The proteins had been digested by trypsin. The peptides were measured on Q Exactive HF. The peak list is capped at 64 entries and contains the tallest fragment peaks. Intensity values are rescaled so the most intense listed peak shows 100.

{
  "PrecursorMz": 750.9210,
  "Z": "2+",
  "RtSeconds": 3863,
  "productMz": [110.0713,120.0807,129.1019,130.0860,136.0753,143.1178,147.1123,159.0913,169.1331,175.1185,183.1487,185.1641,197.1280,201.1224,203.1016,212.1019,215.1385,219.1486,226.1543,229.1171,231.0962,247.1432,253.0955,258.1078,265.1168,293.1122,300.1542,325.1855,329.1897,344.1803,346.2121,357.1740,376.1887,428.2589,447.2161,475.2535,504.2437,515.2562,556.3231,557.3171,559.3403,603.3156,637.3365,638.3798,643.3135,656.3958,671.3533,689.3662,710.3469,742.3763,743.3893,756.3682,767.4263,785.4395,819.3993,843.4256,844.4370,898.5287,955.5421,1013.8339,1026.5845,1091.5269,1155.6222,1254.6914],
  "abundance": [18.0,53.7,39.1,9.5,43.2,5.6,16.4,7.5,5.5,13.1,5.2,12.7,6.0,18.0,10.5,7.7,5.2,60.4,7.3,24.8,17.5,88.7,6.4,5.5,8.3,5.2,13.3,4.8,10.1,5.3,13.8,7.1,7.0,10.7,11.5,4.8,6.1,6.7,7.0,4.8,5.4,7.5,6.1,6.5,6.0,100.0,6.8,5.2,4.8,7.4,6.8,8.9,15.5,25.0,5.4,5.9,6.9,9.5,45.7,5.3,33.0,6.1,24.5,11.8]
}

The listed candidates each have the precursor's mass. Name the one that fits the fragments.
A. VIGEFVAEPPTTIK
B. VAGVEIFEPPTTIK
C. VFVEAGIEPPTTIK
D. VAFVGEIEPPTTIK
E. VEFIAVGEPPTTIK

VFVEAGIEPPTTIK, listed as C. Totals of matched b and y ions: 5 for A, 4 for B, 13 for C, 6 for D and 6 for E.

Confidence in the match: 99%
Peak assignments: 120.0807 immonium F, 129.1019 y1-H2O, 130.0860 y1-NH3, 147.1123 y1, 197.1280 int TI-H2O, 201.1224 int VE-CO, 203.1016 int TT, 215.1385 int TI, 219.1486 a2, 229.1171 int VE, 247.1432 b2, 258.1078 int EAG, 300.1542 int VEA, 346.2121 b3, 357.1740 int VEAG, 376.1887 int FVE, 475.2535 b4, 559.3403 y5, 603.3156 b6, 638.3798 y6-H2O, 656.3958 y6, 767.4263 y7-H2O, 785.4395 y7, 898.5287 y8, 955.5421 y9, 1026.5845 y10, 1155.6222 y11, 1254.6914 y12